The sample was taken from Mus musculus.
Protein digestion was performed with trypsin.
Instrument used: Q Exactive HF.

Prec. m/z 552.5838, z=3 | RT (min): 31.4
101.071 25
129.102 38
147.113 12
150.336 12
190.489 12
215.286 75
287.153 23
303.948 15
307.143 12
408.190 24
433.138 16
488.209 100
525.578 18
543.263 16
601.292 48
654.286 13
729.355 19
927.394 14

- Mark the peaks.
  488.209 = b4, 601.292 = b5, 129.102 = y1-H2O, 101.071 = Q immonium, 408.190 = y3, 729.355 = b6, 927.394 = y8, 654.286 = y5, 307.143 = y2, 147.113 = y1

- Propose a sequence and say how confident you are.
  SREDIQGSEM[+15.9949]VTC[+57.0215]K
Confidence: 99%
Not ruled out: none